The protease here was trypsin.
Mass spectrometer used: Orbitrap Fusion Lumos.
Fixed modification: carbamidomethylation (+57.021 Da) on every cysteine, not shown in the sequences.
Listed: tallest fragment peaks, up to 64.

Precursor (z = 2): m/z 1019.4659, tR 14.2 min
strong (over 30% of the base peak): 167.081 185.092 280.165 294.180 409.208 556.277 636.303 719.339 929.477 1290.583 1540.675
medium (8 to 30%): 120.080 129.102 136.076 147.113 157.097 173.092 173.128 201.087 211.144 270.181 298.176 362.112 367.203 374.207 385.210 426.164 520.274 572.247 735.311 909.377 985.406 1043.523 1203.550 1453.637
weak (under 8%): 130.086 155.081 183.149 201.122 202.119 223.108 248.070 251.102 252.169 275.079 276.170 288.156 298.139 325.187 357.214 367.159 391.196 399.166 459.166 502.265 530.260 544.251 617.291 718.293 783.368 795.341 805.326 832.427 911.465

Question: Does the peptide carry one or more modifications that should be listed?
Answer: Nope.

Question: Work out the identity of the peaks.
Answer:
immonium F: 120.080
y1-H2O: 129.102
y1-NH3: 130.086
immonium Y: 136.076
y1: 147.113
internal-PS-CO: 157.097
internal-PS-H2O: 167.081
a2: 173.092
internal-SI-CO: 173.128
internal-PL-CO: 183.149
internal-PS: 185.092
b2: 201.087
internal-SI: 201.122
internal-PL: 211.144
internal-SY-CO: 223.108
internal-SC: 248.070
internal-SY: 251.102
internal-CN: 275.079
y2-H2O: 276.170
internal-PSI-H2O: 280.165
internal-SIS: 288.156
y2: 294.180
b3: 298.139
internal-PSI: 298.176
internal-NPL: 325.187
internal-SCN: 362.112
b4-H2O: 367.159
internal-PLY: 374.207
internal-PSIS: 385.210
y3-H2O: 391.196
y3: 409.208
internal-YFD: 426.164
internal-SCNP: 459.166
y4: 556.277
internal-PLYFD: 636.303
y5: 719.339
internal-PLYFDF: 783.368
y6: 832.427
y7-H2O: 911.465
y7: 929.477
y8: 1043.523
y9: 1203.550
y10: 1290.583
y11: 1453.637
y12: 1540.675

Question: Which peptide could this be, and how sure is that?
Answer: AEPSISYSCNPLYFDFK
Confidence in the match: near certain, 99%
Could also be: none

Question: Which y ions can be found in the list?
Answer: y1, y2, y3, y4, y5, y6, y7, y8, y9, y10, y11 and y12.

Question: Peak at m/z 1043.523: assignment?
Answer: m/z 1043.523 is identified as y8, representing the last 8 residues (NPLYFDFK), charge 1+.

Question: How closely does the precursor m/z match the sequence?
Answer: The m/z should be 1019.4668 in theory, so the error is -0.8 ppm.